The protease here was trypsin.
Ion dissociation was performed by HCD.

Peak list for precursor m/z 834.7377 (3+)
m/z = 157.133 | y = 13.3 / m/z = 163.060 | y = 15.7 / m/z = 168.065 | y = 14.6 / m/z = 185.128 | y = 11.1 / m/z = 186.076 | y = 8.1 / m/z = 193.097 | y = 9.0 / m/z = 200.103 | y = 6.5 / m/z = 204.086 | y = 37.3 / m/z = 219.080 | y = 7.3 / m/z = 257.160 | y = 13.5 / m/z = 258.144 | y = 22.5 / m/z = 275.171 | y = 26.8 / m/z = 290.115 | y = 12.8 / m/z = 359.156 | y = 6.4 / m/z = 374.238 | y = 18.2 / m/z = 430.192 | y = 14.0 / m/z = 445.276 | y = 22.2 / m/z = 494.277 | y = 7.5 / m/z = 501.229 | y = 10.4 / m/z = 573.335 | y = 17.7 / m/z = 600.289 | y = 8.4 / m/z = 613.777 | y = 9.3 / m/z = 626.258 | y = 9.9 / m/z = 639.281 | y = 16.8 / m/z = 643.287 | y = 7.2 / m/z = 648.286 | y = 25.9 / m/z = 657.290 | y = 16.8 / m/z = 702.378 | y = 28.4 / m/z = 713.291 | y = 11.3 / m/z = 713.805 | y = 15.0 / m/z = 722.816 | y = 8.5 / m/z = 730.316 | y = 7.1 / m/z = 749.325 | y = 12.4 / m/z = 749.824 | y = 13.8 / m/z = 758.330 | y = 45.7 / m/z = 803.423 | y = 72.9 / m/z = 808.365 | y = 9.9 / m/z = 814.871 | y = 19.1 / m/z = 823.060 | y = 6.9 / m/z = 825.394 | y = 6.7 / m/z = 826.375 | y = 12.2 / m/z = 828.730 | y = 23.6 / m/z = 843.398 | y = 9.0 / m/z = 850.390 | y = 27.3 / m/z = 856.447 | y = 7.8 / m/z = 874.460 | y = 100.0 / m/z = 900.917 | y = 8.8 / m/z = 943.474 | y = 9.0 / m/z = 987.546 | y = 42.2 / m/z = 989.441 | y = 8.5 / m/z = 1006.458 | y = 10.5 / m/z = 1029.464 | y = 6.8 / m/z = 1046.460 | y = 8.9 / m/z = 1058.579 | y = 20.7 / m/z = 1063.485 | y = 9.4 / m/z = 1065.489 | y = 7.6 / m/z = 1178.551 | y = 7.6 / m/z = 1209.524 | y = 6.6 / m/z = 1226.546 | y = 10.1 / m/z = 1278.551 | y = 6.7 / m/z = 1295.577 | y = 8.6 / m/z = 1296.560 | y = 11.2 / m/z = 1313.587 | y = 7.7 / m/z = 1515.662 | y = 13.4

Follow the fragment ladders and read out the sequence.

The neutral mass is 2501.191 Da for the 3+ precursor at m/z 834.7377.

y series read C-terminus first; origin at water plus a proton (19.018):
y2 275.171: +256.153 = a mass that would fit K + Q
y3 374.238: +99.067 = V
y4 445.276: +71.038 = A
y5 573.335: +128.059 = Q
y6 702.378: +129.043 = E
y7 803.423: +101.045 = T
y8 874.460: +71.037 = A
y9 987.546: +113.086 = L/I
y10 1058.579: +71.033 = A
Last y ion to whole peptide (MH+): 1443.62 = residues not identified by this step

Here is the b series, read from the N-terminus and starting from a proton (1.007):
b ion 643.287: +642.280 = residues not identified by this step
b ion 730.316: +87.029 = S
b ion 843.398: +113.082 = L/I
b ion 1006.458: +163.060 = Y
b ion 1063.485: +57.027 = G
b ion 1226.546: +163.061 = Y
b ion 1313.587: +87.041 = S
b ion 1515.662: +202.075 = a mass that would fit A + M, or D + S

Between the cleavages of b 1313.587 and y 1058.579, by the precursor mass: 131.04 = M

Reading, N- to C-terminus: [642.280]SLYGYSMALATEQAV[256.153] (unresolved stretches are given as masses). L = Leu or Ile.

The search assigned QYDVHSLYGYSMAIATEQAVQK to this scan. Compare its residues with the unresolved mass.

642.280 = QYDVH (calculated 642.276)
256.153 = QK (calculated 256.154)
Its calculated mass is 2501.190 Da, and the precursor gives 2501.191.

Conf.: near certain
Annotation: 874.46 -> y8, 803.42 -> y7, 758.33 -> b13²⁺, 987.55 -> y9, 702.38 -> y6, 850.39 -> b15²⁺, 275.17 -> y2, 648.29 -> b11-H2O²⁺, 828.73 -> precursor-H2O³⁺, 258.14 -> y2-NH3, 445.28 -> y4, 1058.58 -> y10, 814.87 -> b14²⁺, 374.24 -> y3, 573.34 -> y5, 657.29 -> b11²⁺, 713.81 -> b12-H2O²⁺, 430.19 -> int. ATEQ, 749.82 -> b13-NH3²⁺, 257.16 -> y2-H2O, 1515.66 -> b13, 157.13 -> int. AI-CO, 290.12 -> int. SMA, 749.33 -> b13-H2O²⁺, 826.38 -> b7-NH3, 713.29 -> b6-NH3, 1296.56 -> b11-NH3, 185.13 -> int. AI, 1006.46 -> b8, 1226.55 -> b10, 626.26 -> b5-NH3, 1063.49 -> b9, 613.78 -> b10²⁺, 843.40 -> b7, 1046.46 -> b9-NH3, 900.92 -> b16²⁺, 1295.58 -> b11-H2O, 722.82 -> b12²⁺, 989.44 -> b8-NH3, 856.45 -> y8-H2O, 1313.59 -> b11, 1178.55 -> b21²⁺, 494.28 -> y9²⁺, 219.08 -> int. SM, 643.29 -> b5, 730.32 -> b6, 1029.46 -> b18²⁺, 825.39 -> b7-H2O, 1209.52 -> b10-NH3, 200.10 -> int. QA, 359.16 -> int. TEQ